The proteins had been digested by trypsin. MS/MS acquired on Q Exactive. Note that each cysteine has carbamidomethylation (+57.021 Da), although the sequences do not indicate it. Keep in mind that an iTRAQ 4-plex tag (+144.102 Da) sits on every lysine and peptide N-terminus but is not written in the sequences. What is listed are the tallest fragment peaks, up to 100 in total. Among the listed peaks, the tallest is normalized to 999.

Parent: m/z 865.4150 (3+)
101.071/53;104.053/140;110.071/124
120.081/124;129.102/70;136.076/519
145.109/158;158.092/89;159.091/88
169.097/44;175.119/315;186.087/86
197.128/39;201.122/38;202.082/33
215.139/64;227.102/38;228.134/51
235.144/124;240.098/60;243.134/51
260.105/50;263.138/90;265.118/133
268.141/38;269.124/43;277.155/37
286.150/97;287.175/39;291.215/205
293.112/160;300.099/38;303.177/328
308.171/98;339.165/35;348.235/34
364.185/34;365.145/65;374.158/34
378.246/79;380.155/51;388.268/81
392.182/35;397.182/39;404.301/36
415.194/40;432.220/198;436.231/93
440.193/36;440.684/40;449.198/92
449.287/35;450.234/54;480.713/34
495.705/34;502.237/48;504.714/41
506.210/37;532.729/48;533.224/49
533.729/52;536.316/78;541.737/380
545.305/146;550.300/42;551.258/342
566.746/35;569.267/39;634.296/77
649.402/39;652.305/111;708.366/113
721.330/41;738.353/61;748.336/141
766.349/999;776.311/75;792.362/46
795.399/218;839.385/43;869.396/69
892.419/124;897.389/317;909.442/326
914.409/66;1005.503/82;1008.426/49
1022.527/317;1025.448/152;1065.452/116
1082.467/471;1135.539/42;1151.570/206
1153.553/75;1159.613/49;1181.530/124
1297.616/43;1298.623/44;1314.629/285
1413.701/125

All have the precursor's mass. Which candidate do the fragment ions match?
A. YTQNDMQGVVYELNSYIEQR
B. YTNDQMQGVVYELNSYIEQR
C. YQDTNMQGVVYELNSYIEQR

C

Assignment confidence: 0.99
Fragment assignments:
ion	m/z
b5	766.349
Imm-Y	136.076
b8	1082.467
b3	551.258
y2	303.177
y7	909.442
b6	897.389
y8	1022.527
y1	175.119
y10	1314.629
y6	795.399
y9	1151.570
y3	432.220
int YE	293.112
intact tag	145.109
b7	1025.448
y4	545.305
b5-H2O	748.336
Imm-M	104.053
int YE-CO	265.118
y11	1413.701
y7-NH3	892.419
b9	1181.530
int VY-CO	235.144
b8-NH3	1065.452
y5	708.366
b4	652.305
b1	308.171
y2-NH3	286.150
b2	436.231
int VY	263.138
y1-NH3	158.092
int QG	186.087
y8-NH3	1005.503
b4-H2O	634.296
a6	869.396
int NSY	365.145
int EL-CO	215.139
a5	738.353
Imm-Q	101.071
int LN	228.134
int EL	243.134
int MQ	260.105
b7-NH3	1008.426
y10-NH3 M+1	1298.623
y10-NH3	1297.616
y3-NH3	415.194
int YI	277.155
int VYE	392.182
int SYI	364.185
int NS	202.082